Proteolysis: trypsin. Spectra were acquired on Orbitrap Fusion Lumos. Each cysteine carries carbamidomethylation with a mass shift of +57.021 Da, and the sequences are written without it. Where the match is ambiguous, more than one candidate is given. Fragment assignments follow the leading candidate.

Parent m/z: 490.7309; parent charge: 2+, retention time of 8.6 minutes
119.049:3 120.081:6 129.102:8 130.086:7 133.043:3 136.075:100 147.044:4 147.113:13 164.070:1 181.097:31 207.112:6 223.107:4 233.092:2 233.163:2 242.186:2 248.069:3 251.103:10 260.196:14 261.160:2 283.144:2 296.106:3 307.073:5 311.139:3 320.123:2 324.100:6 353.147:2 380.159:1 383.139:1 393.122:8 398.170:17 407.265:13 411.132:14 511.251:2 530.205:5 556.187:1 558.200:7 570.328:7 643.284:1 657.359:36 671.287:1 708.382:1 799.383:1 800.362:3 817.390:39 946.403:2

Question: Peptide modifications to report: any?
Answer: The answer is no.

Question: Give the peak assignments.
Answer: 147.11 y1 +K, 260.20 y2 +L, 407.27 y3 +F, 570.33 y4 +Y, 657.36 y5 +S, 817.39 y6 +C, 324.10 b2 +YC, 411.13 b3 +S, 129.10 y1-H2O, 130.09 y1-NH3, 242.19 y2-H2O, 799.38 y6-H2O, 800.36 y6-NH3, 393.12 b3-H2O, 556.19 b4-H2O, 296.11 a2, 383.14 a3, 223.11 internal SY-CO, 233.09 internal SY-H2O, 233.16 internal FL-CO, 248.07 internal CS, 251.10 internal SY, 261.16 internal FL, 283.14 internal YF-CO, 311.14 internal YF, 380.16 internal SYF-H2O, 398.17 internal SYF, 511.25 internal SYFL, 558.20 internal CSYF, 120.08 imm(F), 133.04 imm(C(cam)), 136.08 imm(Y)

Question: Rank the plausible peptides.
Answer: YCSYFLK (99%)

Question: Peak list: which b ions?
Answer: b2 and b3.

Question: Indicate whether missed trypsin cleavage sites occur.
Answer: There are none.

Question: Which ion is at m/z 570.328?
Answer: What appears at m/z 570.328 is y4, namely the last 4 residues (YFLK), charge 1+.

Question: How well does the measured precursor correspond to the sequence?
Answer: Expected m/z 490.7309; deviation -0.1 ppm.